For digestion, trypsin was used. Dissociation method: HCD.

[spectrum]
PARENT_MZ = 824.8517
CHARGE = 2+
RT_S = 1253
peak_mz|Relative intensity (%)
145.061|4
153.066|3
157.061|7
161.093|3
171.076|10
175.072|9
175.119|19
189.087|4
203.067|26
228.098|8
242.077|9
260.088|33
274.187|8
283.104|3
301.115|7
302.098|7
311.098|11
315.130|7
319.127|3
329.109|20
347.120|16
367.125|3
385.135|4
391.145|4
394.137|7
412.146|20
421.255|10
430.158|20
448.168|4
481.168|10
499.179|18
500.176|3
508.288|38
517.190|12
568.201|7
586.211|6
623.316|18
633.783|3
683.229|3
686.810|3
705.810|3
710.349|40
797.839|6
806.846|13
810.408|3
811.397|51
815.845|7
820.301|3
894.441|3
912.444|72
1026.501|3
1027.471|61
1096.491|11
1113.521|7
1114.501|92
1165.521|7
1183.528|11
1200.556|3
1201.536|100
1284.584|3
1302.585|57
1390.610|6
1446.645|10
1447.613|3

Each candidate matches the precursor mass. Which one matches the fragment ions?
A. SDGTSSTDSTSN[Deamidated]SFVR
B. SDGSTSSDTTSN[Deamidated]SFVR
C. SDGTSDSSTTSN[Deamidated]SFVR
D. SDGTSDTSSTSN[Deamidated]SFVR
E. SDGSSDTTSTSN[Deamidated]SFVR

SDGSTSSDTTSN[Deamidated]SFVR, candidate B. Matched b and y ions per candidate: 13 for A, 17 for B, 13 for C, 12 for D and 12 for E.

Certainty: 0.99
Matched peaks:
mz,ion
145.061,GS internal
161.093,ST-CO internal
171.076,ST-H2O internal
175.072,a2
175.119,y1
189.087,ST internal
203.067,b2
242.077,b3-H2O
260.088,b3
274.187,y2
319.127,a4
329.109,b4-H2O
347.120,b4
391.145,TSSD internal
421.255,y3
430.158,b5-H2O
448.168,b5
508.288,y4
517.190,b6-H2O
623.316,y5
710.349,y6
811.397,y7
815.845,precursor-H2O^2
820.301,b9-H2O
894.441,y8-H2O
912.444,y8
1027.471,y9
1096.491,y10-H2O
1114.501,y10
1183.528,y11-H2O
1201.536,y11
1284.584,y12-H2O
1302.585,y12
1446.645,y14